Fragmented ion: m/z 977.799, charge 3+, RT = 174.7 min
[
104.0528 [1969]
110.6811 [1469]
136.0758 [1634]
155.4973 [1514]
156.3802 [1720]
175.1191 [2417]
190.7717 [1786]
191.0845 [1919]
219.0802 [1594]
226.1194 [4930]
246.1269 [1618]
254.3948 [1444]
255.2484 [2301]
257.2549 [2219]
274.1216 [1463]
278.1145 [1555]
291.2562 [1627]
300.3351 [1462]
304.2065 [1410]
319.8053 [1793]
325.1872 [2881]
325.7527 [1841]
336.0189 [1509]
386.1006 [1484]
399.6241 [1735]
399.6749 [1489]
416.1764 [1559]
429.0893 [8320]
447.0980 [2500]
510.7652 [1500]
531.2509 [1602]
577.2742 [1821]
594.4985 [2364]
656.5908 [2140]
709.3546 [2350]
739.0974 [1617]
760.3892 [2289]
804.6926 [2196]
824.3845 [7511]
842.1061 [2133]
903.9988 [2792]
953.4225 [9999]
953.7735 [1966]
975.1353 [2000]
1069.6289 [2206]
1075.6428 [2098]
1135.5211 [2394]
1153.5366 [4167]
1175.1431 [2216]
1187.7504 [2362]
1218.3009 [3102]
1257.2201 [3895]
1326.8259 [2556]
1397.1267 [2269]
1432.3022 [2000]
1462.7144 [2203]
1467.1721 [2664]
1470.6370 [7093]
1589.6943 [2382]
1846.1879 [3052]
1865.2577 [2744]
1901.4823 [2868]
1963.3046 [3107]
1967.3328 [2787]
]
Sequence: (+229.16)-YC(+57.02)VGDEISMADIC(+57.02)LVPQVYNAER
Confidence: 90%
Calculated mass: 2930.3815 Da
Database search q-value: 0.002
Measured neutral mass: 2930.375 Da
Residues the ladder does not order: Y1-G4, I7-S8, M9-D11, I12-E22
Assigned peaks: 175.1191: y1 +R, 709.3546: b4, 824.3845: b5 +D, 953.4225: b6 +E, 1153.5366: b8 +IS, 1470.6370: b11 +MAD, 1135.5211: b8-H2O, 325.1872: int VPQ, 104.0528: immonium M, 136.0758: immonium Y

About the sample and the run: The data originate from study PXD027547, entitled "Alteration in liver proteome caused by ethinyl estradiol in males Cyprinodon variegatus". Organism of origin: Cyprinodon variegatus. Sample details: run type: fraction series; material: liver; sex: male; TMT mix: 5 ethinyl estradiol 100 ng/L pools and 5 solvent control (DMSO) pools; time: 7 days exposure. Peptides were generated by digestion with trypsin. The spectra were recorded on LTQ Orbitrap Elite.